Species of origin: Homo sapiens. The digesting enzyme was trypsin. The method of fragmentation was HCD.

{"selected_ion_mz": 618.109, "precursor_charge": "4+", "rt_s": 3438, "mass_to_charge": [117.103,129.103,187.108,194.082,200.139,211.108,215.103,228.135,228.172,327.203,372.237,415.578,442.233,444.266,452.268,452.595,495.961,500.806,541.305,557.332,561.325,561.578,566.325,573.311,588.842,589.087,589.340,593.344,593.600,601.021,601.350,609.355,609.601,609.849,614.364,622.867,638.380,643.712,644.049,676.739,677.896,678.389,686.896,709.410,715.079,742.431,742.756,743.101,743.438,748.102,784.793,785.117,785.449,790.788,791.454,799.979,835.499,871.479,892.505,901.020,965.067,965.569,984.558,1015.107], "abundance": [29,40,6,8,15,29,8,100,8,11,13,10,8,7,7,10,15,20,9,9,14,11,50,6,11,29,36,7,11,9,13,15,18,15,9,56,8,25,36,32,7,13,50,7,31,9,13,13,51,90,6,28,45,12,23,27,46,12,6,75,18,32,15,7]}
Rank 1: VQVDVKMAILQIMKELNKRGR
Match confidence: very strong, 99%
Mods: none
Chemical formula: C107H193N33O29S2
Calculated mass: 2468.4083 Da
Share of listed intensity explained: 71%
Protein match: Transcription intermediary factor 1-beta (TRIM28, Q13263)
Species: Homo sapiens
Measured neutral mass: 2468.407 Da
Marked peaks:
228.135	b2
748.102	y19+++
901.020	y15++
622.867	y10++
743.438	y12++
686.896	y11++
566.325	y9++
835.499	y14++
644.049	y16+++ isotope
965.569	y16++ isotope
676.739	y17+++
715.079	y18+++
211.108	b2-NH3
799.979	y13++
643.712	y16+++
500.806	y8++
965.067	y16++
984.558	b9
200.139	a2
495.961	y12+++
561.325	y19++++
678.389	y11-NH3++
372.237	y6++
790.788	y20+++
871.479	b8
561.578	y19++++ isotope
327.203	b3
593.600	y20++++ isotope
415.578	y10+++
557.332	y14+++
601.021	y15+++
215.103	internal VD
228.172	internal VK
442.233	b4
593.344	y20++++
444.266	internal KMAI
677.896	y11-H2O++
892.505	y15-NH3++
187.108	internal VD-CO